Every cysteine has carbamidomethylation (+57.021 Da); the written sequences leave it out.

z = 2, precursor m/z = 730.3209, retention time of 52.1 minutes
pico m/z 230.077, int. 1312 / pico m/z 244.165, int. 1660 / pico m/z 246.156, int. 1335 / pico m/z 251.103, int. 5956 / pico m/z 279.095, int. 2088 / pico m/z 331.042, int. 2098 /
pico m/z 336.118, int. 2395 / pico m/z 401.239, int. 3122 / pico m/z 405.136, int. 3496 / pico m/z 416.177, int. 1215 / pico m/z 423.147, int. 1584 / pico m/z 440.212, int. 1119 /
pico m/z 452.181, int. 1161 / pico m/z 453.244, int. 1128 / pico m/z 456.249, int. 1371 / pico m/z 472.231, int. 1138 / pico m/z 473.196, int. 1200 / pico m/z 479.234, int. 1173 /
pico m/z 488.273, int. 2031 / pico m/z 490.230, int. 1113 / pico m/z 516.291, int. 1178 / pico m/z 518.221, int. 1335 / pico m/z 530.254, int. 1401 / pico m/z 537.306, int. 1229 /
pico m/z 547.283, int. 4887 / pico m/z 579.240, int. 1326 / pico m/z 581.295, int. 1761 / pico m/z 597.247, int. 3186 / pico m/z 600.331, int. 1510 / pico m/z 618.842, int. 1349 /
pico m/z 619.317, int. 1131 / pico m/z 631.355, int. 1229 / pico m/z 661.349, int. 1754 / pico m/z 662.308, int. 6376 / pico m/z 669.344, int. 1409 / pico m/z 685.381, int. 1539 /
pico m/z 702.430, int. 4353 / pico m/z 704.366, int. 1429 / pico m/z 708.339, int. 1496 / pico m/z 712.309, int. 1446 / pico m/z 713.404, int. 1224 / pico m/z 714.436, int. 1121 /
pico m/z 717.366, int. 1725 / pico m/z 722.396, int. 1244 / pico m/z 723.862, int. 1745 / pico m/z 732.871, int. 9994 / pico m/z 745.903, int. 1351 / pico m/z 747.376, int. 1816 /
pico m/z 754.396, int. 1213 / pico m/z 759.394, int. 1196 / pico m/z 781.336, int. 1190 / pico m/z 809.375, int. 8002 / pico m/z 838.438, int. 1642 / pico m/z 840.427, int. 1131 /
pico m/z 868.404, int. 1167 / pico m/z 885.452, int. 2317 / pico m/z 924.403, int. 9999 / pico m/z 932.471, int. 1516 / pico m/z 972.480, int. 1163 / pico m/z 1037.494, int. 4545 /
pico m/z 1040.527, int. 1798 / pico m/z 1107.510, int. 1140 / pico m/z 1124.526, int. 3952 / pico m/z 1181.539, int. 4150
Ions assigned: y2 (246.156); y5 (547.283); y6 (662.308); y7 (809.375); y8 (924.403); y9 (1037.494); y10 (1124.526); y11 (1181.539); b2 (279.095); b3 (336.118); b4 (423.147); y5-NH3 (530.254); y10-NH3 (1107.510); b4-H2O (405.136); b5-H2O (518.221); a2 (251.103)
Match: DYGSLDFDSVDAR [99%]
Mods: none
Chemical formula: C62H90N16O25
Precursor error: +0.6 ppm
Bonds covered: 8 of 12

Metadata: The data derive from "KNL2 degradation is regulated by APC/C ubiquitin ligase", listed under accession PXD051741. Material from Arabidopsis thaliana was analysed. Experimental condition: extract: IgG bead affinity purification, in-gel tryptic digest. Protease used: trypsin. The instrument in this experiment was maXis.